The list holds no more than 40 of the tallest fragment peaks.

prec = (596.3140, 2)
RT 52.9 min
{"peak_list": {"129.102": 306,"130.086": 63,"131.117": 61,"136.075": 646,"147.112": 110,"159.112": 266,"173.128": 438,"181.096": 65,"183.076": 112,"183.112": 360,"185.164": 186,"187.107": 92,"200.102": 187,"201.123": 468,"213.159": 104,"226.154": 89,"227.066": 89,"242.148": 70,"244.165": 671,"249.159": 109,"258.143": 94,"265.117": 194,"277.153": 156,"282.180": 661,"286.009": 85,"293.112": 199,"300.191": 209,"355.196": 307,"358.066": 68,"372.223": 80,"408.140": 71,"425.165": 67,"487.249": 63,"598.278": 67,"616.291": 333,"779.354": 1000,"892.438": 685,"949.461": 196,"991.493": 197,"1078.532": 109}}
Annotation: 147.112 [y(1) +K] | 244.165 [y(2) +P] | 372.223 [y(3) +Q] | 487.249 [y(4) +D] | 616.291 [y(5) +E] | 779.354 [y(6) +Y] | 892.438 [y(7) +L] | 1078.532 [y(9) +SV] | 201.123 [b(2) +IS] | 300.191 [b(3) +V] | 129.102 [y(1)-H2O] | 130.086 [y(1)-NH3] | 226.154 [y(2)-H2O] | 355.196 [y(3)-NH3] | 598.278 [y(5)-H2O] | 183.112 [b(2)-H2O] | 282.180 [b(3)-H2O] | 173.128 [a(2)] | 159.112 [SV-CO internal] | 185.164 [VL-CO internal] | 187.107 [SV internal] | 213.159 [VL internal] | 249.159 [LY-CO internal] | 265.117 [YE-CO internal] | 277.153 [LY internal] | 293.112 [YE internal] | 408.140 [YED internal] | 136.075 [immonium Y]
Best hit: ISVLYEDQPK - 99%
Mods: none
Matched intensity: 86%
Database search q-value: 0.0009
Taxon: Brugia malayi
Measured neutral mass: 1190.613 Da

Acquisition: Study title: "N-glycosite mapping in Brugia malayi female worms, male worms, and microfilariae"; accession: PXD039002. Sampled organism(s): Brugia malayi. Recorded for this sample: material: whole worms; time: adult female; treatment: PNGase F deglycosylation in 18O water; extract: total tryptic peptides (no enrichment). Proteins were digested with trypsin. Which instrument and fragmentation? Q Exactive and HCD.